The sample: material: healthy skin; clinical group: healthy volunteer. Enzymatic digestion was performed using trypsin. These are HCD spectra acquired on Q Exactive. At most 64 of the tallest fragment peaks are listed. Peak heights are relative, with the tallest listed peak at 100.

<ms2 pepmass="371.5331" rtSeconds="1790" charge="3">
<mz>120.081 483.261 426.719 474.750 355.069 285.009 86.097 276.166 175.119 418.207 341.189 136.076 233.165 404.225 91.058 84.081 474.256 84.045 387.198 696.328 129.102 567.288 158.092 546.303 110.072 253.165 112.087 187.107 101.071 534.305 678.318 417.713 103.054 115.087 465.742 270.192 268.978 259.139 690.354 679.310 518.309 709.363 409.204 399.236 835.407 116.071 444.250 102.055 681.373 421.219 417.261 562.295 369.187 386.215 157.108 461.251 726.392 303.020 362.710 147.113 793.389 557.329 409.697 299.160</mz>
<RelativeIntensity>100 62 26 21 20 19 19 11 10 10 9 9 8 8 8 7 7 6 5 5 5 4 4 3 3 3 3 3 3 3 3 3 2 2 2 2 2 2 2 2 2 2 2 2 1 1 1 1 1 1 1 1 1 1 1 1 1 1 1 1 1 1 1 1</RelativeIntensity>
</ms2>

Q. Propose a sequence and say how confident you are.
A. FLREYQTR (0.99)

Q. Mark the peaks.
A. imm(E-H2O) 84.045, imm(L/I) 86.097, imm(Q) 101.071, imm(E) 102.055, imm(R-NH3) 112.087, imm(F) 120.081, imm(Y) 136.076, y_1-H2O 157.108, y_1-NH3 158.092, y_1 175.119, a_2 233.165, y_2-NH3 259.139, internal-LR 270.192, y_2 276.166, y_3-H2O 386.215, y_3-NH3 387.198, internal-LRE 399.236, y_3 404.225, b_3 417.261, y_6-H2O++ 417.713, y_6-NH3++ 418.207, y_6++ 426.719, y_7-H2O++ 474.256, y_7-NH3++ 474.750, y_7++ 483.261, a_4 518.309, b_4 546.303, internal-LREY 562.295, y_4 567.288, y_5-H2O 678.318, y_5-NH3 679.310, a_5 681.373, y_5 696.328, b_5 709.363, y_6-NH3 835.407

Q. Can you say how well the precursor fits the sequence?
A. With a calculated m/z of 371.5331, the error comes to 0.0 ppm.

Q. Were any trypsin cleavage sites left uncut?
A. Count: 1. Location: after R3.

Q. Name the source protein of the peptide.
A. Alpha-1-acid glycoprotein 2 (ORM2, P19652), residues 79 to 86; number of other genes with the same peptide: 1.

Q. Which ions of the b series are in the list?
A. b3, b4 and b5.